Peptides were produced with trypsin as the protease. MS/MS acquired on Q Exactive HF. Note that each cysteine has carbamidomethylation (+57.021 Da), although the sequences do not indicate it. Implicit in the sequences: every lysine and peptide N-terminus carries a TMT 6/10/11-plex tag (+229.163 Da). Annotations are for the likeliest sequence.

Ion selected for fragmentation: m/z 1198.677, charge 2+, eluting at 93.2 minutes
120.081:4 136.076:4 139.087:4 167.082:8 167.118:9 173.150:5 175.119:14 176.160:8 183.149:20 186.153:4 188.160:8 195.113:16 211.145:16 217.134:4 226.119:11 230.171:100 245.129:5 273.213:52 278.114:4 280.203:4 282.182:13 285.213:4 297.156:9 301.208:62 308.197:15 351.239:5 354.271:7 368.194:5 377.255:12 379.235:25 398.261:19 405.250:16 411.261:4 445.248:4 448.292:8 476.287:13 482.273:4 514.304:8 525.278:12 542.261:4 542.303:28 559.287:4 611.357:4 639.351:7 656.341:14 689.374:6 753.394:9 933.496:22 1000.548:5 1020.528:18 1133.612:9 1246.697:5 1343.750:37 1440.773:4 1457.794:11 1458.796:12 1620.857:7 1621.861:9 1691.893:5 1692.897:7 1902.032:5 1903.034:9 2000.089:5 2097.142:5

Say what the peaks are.
175.119 y1+ +R, 445.248 y4+ +QAA, 542.303 y5+ +P, 689.374 y6+ +F, 933.496 y8+ +PF, 1020.528 y9+ +S, 1133.612 y10+ +L, 1246.697 y11+ +L, 1343.750 y12+ +P, 1457.794 y13+ +N, 1620.857 y14+ +Y, 1691.893 y15+ +A, 1902.032 y17+ +PI, 301.208 b1+ +A, 398.261 b2+ +P, 525.278 y5-NH3+, 1440.773 y13-NH3+, 273.213 a1+, 167.118 int(PP-CO), 183.149 int(PI-CO), 195.113 int(PP), 211.145 int(PI), 217.134 int(PF-CO), 226.119 int(PQ), 245.129 int(PF), 278.114 int(YN), 282.182 int(PIA), 297.156 int(PQA), 308.197 int(PPI), 368.194 int(PQAA), 379.235 int(PPIA), 405.250 int(PPPI), 411.261 int(PLLS), 476.287 int(PPPIA), 559.287 int(PIAYN), 639.351 int(PPPIAY), 656.341 int(PPIAYN), 120.081 F immonium, 136.076 Y immonium, 230.171 intact tag, 1458.796 y13+ M+1, 1621.861 y14+ M+1, 1692.897 y15+ M+1, 1903.034 y17+ M+1

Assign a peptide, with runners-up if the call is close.
APPPIAYNPLLSPFFPQAAR, probability 99%

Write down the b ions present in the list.
b1 and b2.

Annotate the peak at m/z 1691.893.
The identity of the m/z 1691.893 peak is y15+: the last 15 residues (AYNPLLSPFFPQAAR), charge 1+.